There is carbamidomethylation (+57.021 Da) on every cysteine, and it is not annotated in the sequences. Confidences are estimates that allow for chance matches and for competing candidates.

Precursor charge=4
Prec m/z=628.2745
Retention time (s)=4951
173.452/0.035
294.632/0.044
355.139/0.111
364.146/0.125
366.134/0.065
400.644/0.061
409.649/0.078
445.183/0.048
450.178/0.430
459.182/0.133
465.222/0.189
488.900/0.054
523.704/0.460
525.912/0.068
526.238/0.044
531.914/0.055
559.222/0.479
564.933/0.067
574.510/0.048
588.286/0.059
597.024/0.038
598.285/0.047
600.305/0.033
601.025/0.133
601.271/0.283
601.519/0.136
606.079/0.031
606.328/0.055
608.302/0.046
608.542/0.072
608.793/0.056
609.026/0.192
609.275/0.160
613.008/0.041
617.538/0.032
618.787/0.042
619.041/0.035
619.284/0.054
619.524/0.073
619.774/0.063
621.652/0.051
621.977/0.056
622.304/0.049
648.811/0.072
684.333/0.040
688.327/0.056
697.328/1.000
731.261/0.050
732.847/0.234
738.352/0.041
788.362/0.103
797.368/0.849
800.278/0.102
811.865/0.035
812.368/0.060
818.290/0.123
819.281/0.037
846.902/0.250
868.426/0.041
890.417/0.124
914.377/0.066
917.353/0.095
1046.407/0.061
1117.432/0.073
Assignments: y11³⁺ 465.222, y12³⁺ 488.900, y13³⁺ 531.914, y14³⁺ 564.933, y11-H2O²⁺ 688.327, y11²⁺ 697.328, b6 731.261, y12²⁺ 732.847, y13-H2O²⁺ 788.362, y13²⁺ 797.368, b7-H2O 800.278, b7 818.290, y14²⁺ 846.902, y15²⁺ 890.417, b8 917.353, b9 1046.407, b10 1117.432
Possible sequences: {"CPAQNCSVEAPTWMPVHHCTK": "fairly high"}
Mods: only the fixed ones | Molecular formula: C105H160N32O32S4 | Bond coverage: 5 of 20 | Taxon: Mus musculus | Measured neutral mass: 2509.069 Da

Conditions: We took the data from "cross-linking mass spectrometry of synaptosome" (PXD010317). The sample was prepared from Mus musculus. Enzymatic digestion was performed using trypsin. Fragmentation: CID; instrument: LTQ Orbitrap Elite.